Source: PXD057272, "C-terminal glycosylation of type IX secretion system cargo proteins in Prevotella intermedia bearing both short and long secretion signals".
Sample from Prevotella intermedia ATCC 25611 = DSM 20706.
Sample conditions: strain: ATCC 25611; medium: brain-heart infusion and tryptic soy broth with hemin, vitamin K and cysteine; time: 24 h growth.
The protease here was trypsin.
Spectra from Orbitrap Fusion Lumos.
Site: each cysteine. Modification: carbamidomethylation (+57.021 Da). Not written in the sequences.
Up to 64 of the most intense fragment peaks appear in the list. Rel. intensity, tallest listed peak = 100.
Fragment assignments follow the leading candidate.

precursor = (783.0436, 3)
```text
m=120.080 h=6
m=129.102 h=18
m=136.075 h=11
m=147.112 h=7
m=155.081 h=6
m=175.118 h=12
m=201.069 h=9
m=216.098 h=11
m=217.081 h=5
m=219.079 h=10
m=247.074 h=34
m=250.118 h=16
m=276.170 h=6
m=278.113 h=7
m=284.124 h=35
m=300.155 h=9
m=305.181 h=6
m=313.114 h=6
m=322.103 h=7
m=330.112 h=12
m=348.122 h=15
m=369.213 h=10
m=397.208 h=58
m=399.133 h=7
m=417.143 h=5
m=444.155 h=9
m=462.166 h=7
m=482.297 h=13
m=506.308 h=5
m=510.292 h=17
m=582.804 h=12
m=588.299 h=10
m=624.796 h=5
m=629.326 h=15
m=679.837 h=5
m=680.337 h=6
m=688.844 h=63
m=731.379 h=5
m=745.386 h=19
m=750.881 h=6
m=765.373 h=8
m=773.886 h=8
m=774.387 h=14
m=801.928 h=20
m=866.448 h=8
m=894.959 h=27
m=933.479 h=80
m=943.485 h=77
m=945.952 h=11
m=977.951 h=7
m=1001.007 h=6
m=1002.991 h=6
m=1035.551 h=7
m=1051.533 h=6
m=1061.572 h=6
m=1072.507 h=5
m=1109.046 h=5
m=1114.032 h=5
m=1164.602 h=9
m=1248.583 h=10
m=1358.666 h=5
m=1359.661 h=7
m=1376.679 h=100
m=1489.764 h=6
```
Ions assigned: 129.102 y(1)-H2O | 136.075 immonium Y | 147.112 y(1) | 155.081 int(PG) | 216.098 int(TN) | 217.081 int(DT) | 219.079 a(2) | 247.074 b(2) | 284.124 int(PGE) | 300.155 int(GEL) | 330.112 b(3)-H2O | 348.122 b(3) | 397.208 int(PGEL) | 444.155 b(4)-H2O | 462.166 b(4) | 510.292 int(PGELI) | 679.837 y(12)-H2O^2 | 680.337 y(12)-NH3^2 | 688.844 y(12)^2 | 745.386 y(13)^2 | 801.928 y(14)^2 | 866.448 y(15)^2 | 894.959 y(16)^2 | 943.485 y(17)^2 | 1358.666 y(12)-H2O | 1359.661 y(12)-NH3 | 1376.679 y(12) | 1489.764 y(13)
Best match: MDTNPGELIPEEYRKP(+15.99)GEGAK
How sure: 30%
Next best: none of these (confidence 70%)